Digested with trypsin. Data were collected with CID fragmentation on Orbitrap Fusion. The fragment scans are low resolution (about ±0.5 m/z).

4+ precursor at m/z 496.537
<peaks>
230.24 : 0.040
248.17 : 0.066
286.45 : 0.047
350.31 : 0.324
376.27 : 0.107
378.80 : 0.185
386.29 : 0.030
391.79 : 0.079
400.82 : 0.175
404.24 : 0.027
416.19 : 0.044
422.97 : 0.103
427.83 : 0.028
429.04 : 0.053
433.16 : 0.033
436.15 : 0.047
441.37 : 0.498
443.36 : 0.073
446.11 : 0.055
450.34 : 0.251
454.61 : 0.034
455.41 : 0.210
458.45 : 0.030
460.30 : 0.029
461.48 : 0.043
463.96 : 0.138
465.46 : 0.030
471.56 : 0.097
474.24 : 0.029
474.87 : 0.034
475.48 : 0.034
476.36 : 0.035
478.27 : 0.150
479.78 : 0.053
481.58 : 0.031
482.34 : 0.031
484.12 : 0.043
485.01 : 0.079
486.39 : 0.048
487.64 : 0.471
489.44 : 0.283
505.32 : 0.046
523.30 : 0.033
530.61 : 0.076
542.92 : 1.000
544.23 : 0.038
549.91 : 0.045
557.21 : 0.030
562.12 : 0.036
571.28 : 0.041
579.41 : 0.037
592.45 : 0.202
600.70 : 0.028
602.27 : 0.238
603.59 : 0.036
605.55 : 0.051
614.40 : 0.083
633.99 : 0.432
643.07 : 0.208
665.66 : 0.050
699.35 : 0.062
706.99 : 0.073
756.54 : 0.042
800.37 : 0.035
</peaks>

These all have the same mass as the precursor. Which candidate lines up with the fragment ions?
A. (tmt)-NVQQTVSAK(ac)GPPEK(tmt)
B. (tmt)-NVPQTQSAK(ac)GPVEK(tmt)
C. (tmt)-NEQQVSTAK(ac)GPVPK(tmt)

Answer: A
Matched b and y fragment ions: 18 for A, 5 for B and 5 for C.

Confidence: secure
Fragment assignments:
350.31 y4^2+ or b4^2+
376.27 y1
378.80 y5^2+
400.82 b5^2+
443.36 b2
450.34 b6^2+
463.96 y6^2+
505.32 y2
542.92 y8^2+
571.28 b3
592.45 y9^2+
602.27 y3
614.40 b9^2+
633.99 b10-H2O^2+ or y10-H2O^2+
643.07 y10^2+ or b10^2+
756.54 y5
800.37 b5